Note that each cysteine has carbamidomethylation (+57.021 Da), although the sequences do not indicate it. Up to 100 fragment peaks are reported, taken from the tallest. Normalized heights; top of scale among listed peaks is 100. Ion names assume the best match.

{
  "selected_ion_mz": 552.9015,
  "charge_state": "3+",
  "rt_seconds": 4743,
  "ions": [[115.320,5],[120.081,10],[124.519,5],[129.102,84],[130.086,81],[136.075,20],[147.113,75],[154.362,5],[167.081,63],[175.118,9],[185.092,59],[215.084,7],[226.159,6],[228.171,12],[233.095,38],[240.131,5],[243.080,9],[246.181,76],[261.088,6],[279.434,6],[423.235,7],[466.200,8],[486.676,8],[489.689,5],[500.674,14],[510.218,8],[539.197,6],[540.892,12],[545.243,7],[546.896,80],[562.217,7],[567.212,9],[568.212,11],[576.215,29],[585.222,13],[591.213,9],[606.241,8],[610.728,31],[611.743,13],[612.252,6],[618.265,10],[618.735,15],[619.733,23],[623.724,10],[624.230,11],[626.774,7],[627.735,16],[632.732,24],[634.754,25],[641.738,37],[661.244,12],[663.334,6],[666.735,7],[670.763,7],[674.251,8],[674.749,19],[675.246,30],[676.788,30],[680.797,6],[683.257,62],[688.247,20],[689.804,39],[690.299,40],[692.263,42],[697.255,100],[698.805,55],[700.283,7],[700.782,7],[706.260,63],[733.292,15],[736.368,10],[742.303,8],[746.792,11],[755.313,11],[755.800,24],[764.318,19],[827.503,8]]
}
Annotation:
mz,ion
147.113,y1
246.181,y2
545.243,y9 2+
626.774,y10 2+
698.805,y12 2+
764.318,y13 2+
261.088,b2
568.212,b5
129.102,y1-H2O
130.086,y1-NH3
228.171,y2-H2O
618.265,y10-NH3 2+
689.804,y12-H2O 2+
690.299,y12-NH3 2+
755.313,y13-H2O 2+
755.800,y13-NH3 2+
243.080,b2-H2O
233.095,a2
546.896,prec-H2O 3+
136.075,Imm-Y
Best candidate: EMGSYALNNYTEVK with a calcium ion in place of two protons (+37.947 Da) (unlocalised) - very low, 35%

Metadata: The analysed material came from Bacillus atrophaeus ATCC 9372. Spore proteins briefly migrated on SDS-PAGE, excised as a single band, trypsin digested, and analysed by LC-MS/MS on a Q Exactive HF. The sample: strain: ATCC 9372; material: spores; extract: SDS-PAGE single band, trypsin digest. Protein digestion was performed with trypsin. MS/MS acquired on Q Exactive HF.